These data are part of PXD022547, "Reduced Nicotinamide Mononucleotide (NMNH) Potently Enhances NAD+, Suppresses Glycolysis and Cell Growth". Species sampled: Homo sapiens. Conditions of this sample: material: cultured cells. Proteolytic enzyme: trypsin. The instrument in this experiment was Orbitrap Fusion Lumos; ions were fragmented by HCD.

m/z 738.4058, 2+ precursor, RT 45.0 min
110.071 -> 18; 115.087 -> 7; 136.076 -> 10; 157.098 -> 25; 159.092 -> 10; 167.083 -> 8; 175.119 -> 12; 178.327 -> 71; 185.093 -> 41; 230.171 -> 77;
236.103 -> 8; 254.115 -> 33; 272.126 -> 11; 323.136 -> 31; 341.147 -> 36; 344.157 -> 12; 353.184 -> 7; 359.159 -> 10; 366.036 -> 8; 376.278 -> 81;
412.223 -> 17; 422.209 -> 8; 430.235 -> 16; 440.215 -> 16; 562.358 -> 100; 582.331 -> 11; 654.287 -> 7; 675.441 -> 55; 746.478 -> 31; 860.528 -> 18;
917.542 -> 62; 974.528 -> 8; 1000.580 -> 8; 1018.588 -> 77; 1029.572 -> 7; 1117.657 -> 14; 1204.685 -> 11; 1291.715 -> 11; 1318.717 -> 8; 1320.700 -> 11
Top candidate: SPSSVTGNALWK(tmt) (confidence 99%)
Formula: C63[13C]4H107N16[15N]O20; Calculated monoisotopic mass: 1474.7983 Da; Precursor error: -0.8 ppm; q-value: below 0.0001; Measured neutral mass: 1474.797 Da
Fragment ions:
110.071 -> 18 [none]; 115.087 -> 7 [none]; 136.076 -> 10 [none]; 157.098 -> 25 [a2]; 159.092 -> 10 [immonium W]; 167.083 -> 8 [b2-H2O]; 175.119 -> 12 [none]; 178.327 -> 71 [none]; 185.093 -> 41 [b2]; 230.171 -> 77 [intact tag];
236.103 -> 8 [none]; 254.115 -> 33 [b3-H2O]; 272.126 -> 11 [b3]; 323.136 -> 31 [none]; 341.147 -> 36 [b4-H2O]; 344.157 -> 12 [int. TGNA]; 353.184 -> 7 [none]; 359.159 -> 10 [b4]; 366.036 -> 8 [none]; 376.278 -> 81 [y1];
412.223 -> 17 [none]; 422.209 -> 8 [none]; 430.235 -> 16 [none]; 440.215 -> 16 [b5-H2O]; 562.358 -> 100 [y2]; 582.331 -> 11 [none]; 654.287 -> 7 [none]; 675.441 -> 55 [y3]; 746.478 -> 31 [y4]; 860.528 -> 18 [y5];
917.542 -> 62 [y6]; 974.528 -> 8 [none]; 1000.580 -> 8 [y7-H2O]; 1018.588 -> 77 [y7]; 1029.572 -> 7 [none]; 1117.657 -> 14 [y8]; 1204.685 -> 11 [y9]; 1291.715 -> 11 [y10]; 1318.717 -> 8 [none]; 1320.700 -> 11 [none]